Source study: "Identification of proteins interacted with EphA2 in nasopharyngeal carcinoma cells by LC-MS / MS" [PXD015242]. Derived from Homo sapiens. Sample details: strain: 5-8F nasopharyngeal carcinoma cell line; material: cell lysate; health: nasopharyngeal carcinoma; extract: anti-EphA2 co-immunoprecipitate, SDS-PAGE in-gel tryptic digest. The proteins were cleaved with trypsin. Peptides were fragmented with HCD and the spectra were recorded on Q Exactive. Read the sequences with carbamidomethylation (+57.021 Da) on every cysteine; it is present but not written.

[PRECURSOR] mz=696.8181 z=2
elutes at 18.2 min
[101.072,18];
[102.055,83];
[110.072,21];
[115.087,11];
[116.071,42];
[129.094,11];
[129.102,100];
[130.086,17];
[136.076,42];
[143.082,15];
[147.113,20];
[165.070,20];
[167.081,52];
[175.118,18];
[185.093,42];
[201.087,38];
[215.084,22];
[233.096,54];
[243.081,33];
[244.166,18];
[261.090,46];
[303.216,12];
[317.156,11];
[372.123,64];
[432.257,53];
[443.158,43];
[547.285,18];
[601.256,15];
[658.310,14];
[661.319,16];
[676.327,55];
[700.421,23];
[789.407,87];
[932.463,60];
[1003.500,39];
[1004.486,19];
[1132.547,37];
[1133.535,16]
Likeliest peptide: EMEAE(+14.02)LEDERK (0.90)
PTMs: methylation on E5 | Calculated monoisotopic mass: 1391.6239 Da | Mass error: -1.6 ppm | Measured neutral mass: 1391.622 Da | Residues the ladder does not order: E1-M2
Ions assigned:
m/z 129.102: y1-H2O
m/z 789.407: y6
m/z 102.055: a1
m/z 372.123: b3-H2O
m/z 932.463: y7
m/z 676.327: y5
m/z 233.096: a2
m/z 432.257: y3
m/z 261.090: b2
m/z 443.158: b4-H2O
m/z 1003.500: y8
m/z 201.087: internal EA
m/z 1132.547: y9
m/z 243.081: b2-H2O
m/z 147.113: y1
m/z 547.285: y4
m/z 130.086: y1-NH3
m/z 658.310: y5-H2O
m/z 303.216: y2